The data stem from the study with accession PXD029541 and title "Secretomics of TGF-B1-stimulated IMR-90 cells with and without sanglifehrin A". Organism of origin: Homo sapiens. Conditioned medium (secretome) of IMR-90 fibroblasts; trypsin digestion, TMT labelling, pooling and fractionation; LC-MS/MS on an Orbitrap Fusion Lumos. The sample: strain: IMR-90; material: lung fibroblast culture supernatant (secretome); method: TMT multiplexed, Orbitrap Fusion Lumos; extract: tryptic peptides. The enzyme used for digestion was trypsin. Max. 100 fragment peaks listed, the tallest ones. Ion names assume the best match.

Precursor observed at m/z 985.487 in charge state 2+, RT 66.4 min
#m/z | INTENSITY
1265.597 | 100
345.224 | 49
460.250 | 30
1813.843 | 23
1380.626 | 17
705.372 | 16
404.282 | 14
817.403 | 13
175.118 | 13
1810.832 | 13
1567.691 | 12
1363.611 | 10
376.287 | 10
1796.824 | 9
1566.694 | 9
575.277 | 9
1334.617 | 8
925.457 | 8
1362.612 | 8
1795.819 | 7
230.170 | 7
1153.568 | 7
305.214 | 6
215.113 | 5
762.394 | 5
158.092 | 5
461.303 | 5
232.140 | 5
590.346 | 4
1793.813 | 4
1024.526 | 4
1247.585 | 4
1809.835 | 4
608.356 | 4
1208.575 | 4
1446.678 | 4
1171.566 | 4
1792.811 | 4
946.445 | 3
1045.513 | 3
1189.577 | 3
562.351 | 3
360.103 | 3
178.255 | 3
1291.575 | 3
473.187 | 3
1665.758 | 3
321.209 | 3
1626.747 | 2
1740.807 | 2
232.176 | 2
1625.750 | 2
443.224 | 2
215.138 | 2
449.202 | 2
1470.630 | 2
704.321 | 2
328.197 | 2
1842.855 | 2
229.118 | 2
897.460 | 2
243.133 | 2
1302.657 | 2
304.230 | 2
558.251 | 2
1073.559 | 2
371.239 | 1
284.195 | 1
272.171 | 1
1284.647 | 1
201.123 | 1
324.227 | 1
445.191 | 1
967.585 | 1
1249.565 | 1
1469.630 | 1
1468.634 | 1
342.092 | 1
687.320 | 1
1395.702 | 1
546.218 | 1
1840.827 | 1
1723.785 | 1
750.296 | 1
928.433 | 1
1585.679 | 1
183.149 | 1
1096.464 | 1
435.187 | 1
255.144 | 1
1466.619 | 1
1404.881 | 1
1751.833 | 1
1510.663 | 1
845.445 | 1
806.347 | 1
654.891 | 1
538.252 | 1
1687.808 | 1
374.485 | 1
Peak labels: 175.12 -> y1 +R, 232.14 -> y2 +G, 345.22 -> y3 +I, 460.25 -> y4 +D, 575.28 -> y5 +D, 704.32 -> y6 +E, 817.40 -> y7 +I, 946.45 -> y8 +E, 1045.51 -> y9 +V, 1208.58 -> y10 +Y, 1265.60 -> y11 +G, 1380.63 -> y12 +N(+0.98), 1566.69 -> y14 +GE, 404.28 -> b1 +(+304.21)-V, 461.30 -> b2 +G, 590.35 -> b3 +E, 705.37 -> b4 +N(+0.98), 762.39 -> b5 +G, 925.46 -> b6 +Y, 1024.53 -> b7 +V, 1153.57 -> b8 +E, 1395.70 -> b10 +IE, 1625.75 -> b12 +DD, 158.09 -> y1-NH3, 215.11 -> y2-NH3, 328.20 -> y3-NH3, 443.22 -> y4-NH3, 558.25 -> y5-NH3, 928.43 -> y8-H2O, 1247.59 -> y11-H2O, 1362.61 -> y12-H2O, 376.29 -> a1, 562.35 -> a3, 897.46 -> a6, 201.12 -> int VE-CO, 215.14 -> int EI-CO, 229.12 -> int VE, 243.13 -> int EI, 342.09 -> int EDD-H2O, 360.10 -> int EDD, 435.19 -> int N(+0.98)GYV, 449.20 -> int GYVE, 473.19 -> int IEDD, 305.21 -> tag ion, 1363.61 -> y12-H2O isotope, 1567.69 -> y14 isotope, 1626.75 -> b12 isotope
Peptide call: (+304.21)-VGEN(+0.98)GYVEIEDDIGR - 0.99
Modifications: a TMTpro tag on the N-terminus and deamidation on N4 | Intensity explained: 73% | Bonds covered: 14 of 14 | Source protein: Inhibin beta A chain (INHBA, P08476) | Location: 95-109 | Organism: Homo sapiens | Stretches of unproven order: none